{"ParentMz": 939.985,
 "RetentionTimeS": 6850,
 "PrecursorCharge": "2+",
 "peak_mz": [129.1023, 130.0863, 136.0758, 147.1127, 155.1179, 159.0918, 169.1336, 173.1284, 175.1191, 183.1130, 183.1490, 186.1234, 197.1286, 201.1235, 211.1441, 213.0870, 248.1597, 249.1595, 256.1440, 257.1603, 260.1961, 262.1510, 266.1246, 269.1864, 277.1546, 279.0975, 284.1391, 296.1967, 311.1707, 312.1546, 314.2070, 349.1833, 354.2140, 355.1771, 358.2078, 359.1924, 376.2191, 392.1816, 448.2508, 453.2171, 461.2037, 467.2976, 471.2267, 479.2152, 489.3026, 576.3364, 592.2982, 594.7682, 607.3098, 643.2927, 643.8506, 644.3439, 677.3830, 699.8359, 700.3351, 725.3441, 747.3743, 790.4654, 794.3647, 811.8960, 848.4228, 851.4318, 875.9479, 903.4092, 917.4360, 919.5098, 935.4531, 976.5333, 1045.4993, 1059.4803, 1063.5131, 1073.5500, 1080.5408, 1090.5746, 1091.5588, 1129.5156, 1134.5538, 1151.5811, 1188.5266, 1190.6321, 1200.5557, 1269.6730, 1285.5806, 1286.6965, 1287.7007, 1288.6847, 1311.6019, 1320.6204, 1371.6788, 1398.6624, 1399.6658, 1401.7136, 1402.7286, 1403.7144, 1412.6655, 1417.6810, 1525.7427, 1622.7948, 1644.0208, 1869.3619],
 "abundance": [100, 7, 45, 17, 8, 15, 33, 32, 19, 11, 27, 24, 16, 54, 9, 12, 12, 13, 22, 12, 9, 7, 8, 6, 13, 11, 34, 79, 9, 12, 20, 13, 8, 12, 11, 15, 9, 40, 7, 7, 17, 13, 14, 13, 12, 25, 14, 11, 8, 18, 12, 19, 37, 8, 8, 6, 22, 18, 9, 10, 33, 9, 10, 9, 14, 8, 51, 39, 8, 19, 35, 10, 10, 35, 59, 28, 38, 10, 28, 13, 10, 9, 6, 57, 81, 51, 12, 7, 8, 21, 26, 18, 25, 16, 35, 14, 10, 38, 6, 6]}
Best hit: AGKPITC(cam)ATQMLESMIK
How sure: strong
PTMs: carbamidomethylation on C7; Molecular formula: C79H139N21O25S3; Calculated monoisotopic mass: 1877.9413 Da; Matched intensity: 19%; Observed mass: 1877.955 Da; Order not fixed by the main ion series: A1-G2, T9-Q10, M11-L12, E13-M15
Assigned peaks: 129.1023 = y1-H2O+, 1134.5538 = y10-NH3+, 1622.7948 = y14+, 1063.5131 = y9-NH3+, 1412.6655 = y12+, 147.1127 = y1+, 467.2976 = b5+, 257.1603 = b3+, 1311.6019 = y11+, 1080.5408 = y9+, 1151.5811 = y10+, 875.9479 = y15++, 1525.7427 = y13+, 811.8960 = y14++, 260.1961 = y2+, 851.4318 = y7+, 607.3098 = y5+, 354.2140 = b4+, 130.0863 = y1-NH3+

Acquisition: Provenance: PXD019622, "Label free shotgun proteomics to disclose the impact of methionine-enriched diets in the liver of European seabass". The biological material was derived from Dicentrarchus labrax. Sample conditions: material: liver; time: 85 days of feeding. Enzymatic digestion was performed using trypsin. Mass spectrometer used: Q Exactive.